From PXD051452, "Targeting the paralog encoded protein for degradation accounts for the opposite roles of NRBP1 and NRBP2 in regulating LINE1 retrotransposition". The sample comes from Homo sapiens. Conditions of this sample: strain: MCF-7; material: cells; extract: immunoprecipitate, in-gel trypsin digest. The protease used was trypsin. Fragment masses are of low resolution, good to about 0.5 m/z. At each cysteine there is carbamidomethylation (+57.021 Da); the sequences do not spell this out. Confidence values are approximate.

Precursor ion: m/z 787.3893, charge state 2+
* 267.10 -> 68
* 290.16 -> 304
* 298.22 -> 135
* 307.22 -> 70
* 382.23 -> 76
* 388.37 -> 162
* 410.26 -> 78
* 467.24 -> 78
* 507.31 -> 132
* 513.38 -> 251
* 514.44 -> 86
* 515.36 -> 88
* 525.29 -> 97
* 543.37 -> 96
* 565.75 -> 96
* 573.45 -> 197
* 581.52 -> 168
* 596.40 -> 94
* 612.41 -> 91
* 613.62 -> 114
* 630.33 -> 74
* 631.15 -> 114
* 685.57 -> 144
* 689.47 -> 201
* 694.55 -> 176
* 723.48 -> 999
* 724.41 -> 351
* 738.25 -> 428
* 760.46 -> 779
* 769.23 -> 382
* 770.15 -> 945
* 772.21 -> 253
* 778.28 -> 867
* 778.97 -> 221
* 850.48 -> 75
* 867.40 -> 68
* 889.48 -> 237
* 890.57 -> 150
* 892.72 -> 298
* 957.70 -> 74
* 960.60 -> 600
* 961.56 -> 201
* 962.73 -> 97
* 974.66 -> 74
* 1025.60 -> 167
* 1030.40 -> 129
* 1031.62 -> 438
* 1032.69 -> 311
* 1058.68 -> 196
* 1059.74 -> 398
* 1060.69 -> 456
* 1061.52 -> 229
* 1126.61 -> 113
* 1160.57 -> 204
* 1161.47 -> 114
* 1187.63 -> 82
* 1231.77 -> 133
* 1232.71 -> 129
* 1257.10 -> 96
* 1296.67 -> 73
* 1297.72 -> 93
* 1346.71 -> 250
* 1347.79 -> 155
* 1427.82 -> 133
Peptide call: [+42.0106]-GKDAEAAEATAEGALK
How sure: fairly high, 85%
Monoisotopic mass: 1572.7631 Da | Intensity explained: 42% | Organism: Homo sapiens | Residues whose order the peaks leave open: T10-E12, G13-L15
Annotation: y4 at 388.37, a5 at 515.36, b5-H2O at 525.29, b5 at 543.37, b6-H2O at 596.40, y7 at 689.47, y15++ at 738.25, y8 at 760.46, precursor-H2O++ at 778.28, b9-H2O at 867.40, y9 at 889.48, y9 isotope at 890.57, y10 at 960.60, y10 isotope at 961.56, y11 at 1031.62, y11 isotope at 1032.69, y12 at 1160.57, y12 isotope at 1161.47, y13 at 1231.77, y13 isotope at 1232.71, b14-H2O at 1296.67, y14 at 1346.71, y14 isotope at 1347.79, b15 at 1427.82